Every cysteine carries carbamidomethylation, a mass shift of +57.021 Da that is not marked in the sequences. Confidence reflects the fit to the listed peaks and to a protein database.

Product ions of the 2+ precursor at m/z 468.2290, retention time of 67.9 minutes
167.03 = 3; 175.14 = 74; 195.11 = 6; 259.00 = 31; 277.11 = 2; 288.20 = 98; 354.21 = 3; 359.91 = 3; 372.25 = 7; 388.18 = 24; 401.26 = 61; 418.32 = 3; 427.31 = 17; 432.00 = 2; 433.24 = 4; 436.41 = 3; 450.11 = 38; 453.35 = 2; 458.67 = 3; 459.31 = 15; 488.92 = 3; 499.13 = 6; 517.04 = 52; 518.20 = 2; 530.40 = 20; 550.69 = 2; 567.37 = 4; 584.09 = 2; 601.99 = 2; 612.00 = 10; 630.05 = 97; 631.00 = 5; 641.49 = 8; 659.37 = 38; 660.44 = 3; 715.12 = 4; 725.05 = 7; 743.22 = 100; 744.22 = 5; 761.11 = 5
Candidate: EM(ox)EELIR
Confidence: 99%
Modified residues: oxidation on M2 | Elemental formula: C38H66N10O15S | Precursor error: +0.5 ppm | Matched intensity: 47% | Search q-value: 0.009 | Protein match: Major ampullate spidroin 3B variant 1 (MaSp3B1, A0A8X6QY90) | Position in protein: 136-142 | Organism: Nephila pilipes | Residues whose order the peaks leave open: E1-M2
Peak labels:
m/z 175.14: y1
m/z 259.00: b2-H2O
m/z 277.11: b2
m/z 288.20: y2
m/z 388.18: b3-H2O
m/z 401.26: y3
m/z 459.31: prec-H2O^2
m/z 530.40: y4
m/z 659.37: y5
m/z 660.44: y5 iso1

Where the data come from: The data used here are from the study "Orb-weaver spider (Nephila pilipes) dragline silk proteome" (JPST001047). The specimen is from Nephila pilipes. The sample: material: dragline silk. Digestion: trypsin. Data acquired on LTQ Orbitrap. Expect fragment mass errors of up to 0.5 m/z.